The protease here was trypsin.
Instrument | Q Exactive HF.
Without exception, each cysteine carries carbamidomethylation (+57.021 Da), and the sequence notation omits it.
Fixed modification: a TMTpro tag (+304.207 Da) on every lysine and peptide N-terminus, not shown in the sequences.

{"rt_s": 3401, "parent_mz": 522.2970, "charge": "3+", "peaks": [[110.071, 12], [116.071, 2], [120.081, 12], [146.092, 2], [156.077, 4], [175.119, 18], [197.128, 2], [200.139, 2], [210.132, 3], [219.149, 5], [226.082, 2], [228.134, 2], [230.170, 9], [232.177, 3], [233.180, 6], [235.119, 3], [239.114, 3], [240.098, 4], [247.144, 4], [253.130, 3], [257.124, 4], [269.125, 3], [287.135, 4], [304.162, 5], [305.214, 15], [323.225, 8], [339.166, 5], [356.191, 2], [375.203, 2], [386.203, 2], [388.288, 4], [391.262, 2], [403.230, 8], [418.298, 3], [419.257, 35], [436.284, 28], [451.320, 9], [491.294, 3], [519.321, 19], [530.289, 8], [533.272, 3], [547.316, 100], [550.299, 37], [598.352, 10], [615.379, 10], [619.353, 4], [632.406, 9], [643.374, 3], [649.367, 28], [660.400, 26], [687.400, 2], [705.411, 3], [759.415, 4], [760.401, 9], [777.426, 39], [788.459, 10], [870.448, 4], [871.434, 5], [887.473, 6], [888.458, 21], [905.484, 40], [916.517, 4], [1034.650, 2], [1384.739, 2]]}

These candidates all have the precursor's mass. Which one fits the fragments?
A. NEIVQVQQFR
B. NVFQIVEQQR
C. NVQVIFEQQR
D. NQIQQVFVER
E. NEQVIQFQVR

Answer: D
The b and y ion matches total 2 for A, 2 for B, 2 for C, 12 for D and 2 for E.

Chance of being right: 0.99
Fragment assignments:
- imm(F), 120.081
- y1, 175.119
- int. QV-28, 200.139
- int. VF-28, 219.149
- int. QV, 228.134
- int. VF, 247.144
- int. QQ, 257.124
- y2-17, 287.135
- y2, 304.162
- tag ion, 305.214
- int. QQV, 356.191
- int. QVF, 375.203
- y3-17, 386.203
- a1, 391.262
- y3, 403.230
- b1, 419.257
- a2, 519.321
- b2-17, 530.289
- y4-17, 533.272
- b2, 547.316
- y4, 550.299
- a3, 632.406
- b3-17, 643.374
- y5, 649.367
- b3, 660.400
- y6-18, 759.415
- y6-17, 760.401
- y6, 777.426
- b4, 788.459
- y7-18, 887.473
- y7-17, 888.458
- y7, 905.484
- b5, 916.517